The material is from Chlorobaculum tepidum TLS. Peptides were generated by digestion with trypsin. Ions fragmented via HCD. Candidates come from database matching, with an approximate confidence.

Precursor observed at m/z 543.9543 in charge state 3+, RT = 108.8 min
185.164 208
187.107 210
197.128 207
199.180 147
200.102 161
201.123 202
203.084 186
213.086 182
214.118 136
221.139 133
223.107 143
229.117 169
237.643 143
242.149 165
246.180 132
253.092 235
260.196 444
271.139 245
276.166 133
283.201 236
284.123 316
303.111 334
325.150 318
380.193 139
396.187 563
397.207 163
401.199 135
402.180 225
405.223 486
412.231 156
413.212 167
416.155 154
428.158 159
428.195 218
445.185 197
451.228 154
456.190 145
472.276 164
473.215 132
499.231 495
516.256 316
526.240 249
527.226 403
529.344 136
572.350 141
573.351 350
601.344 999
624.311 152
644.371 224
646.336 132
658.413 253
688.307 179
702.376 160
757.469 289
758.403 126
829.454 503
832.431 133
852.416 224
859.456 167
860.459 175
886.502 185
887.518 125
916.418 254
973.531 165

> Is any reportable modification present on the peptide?
Yes, this peptide has oxidation on M9.

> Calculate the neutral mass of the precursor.
Take the m/z, subtract 1.00728, multiply what remains by 3, and you get 1628.841 Da.

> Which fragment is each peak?
601.344 -> b5, 829.454 -> b7, 405.223 -> b3, 527.226 -> internal-LM(ox)EH, 573.351 -> a5, 916.418 -> y7, 271.139 -> y4^2+, 852.416 -> y7-CH4SO, 688.307 -> y5, 412.231 -> y3, 624.311 -> y5-CH4SO, 401.199 -> y6^2+

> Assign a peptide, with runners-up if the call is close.
TRFPVIDLM(ox)EHQK
Assignment confidence: very strong, 99%
Next best: none